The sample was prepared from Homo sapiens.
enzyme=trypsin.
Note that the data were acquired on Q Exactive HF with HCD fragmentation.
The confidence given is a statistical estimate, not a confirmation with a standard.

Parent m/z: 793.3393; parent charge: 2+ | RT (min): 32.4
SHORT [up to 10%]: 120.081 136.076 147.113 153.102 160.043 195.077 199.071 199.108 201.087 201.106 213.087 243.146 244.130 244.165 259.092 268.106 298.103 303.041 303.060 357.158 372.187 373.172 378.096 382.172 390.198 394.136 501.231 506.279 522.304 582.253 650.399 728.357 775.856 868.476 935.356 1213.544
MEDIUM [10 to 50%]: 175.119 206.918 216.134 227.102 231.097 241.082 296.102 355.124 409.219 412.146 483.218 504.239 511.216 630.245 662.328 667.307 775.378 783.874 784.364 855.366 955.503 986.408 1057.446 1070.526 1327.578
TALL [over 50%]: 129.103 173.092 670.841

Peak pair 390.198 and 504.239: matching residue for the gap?
Gap 114.041: asparagine (N), residue mass 114.043.

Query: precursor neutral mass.
Taking the proton mass 1.00728 off the m/z and then multiplying by 2 gives 1584.664 Da.

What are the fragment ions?
129.10: y_1-H2O
136.08: Y immonium
147.11: y_1
231.10: a_2
241.08: b_2-H2O
244.13: y_2-H2O
259.09: b_2
298.10: b_3-H2O
355.12: b_4-H2O
372.19: y_3-H2O
373.17: y_3-NH3
390.20: y_3
412.15: b_5-H2O
504.24: y_4
511.22: b_6-H2O
582.25: b_7-H2O
667.31: y_5
855.37: y_7
986.41: y_8
1057.45: y_9
1213.54: y_11
1327.58: y_13

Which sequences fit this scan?
EEGGGVAMGMYNQDK
Confidence in the match: 99%
Other candidates: none

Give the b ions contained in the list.
b2.

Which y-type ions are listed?
y1, y3, y4, y5, y7, y8, y9, y11 and y13.

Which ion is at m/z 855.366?
The m/z 855.366 peak is y_7, meaning the last 7 residues (GMYNQDK), charge 1+.

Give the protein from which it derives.
Isocitrate dehydrogenase [NADP] cytoplasmic (IDH1, O75874), residues 173 to 187.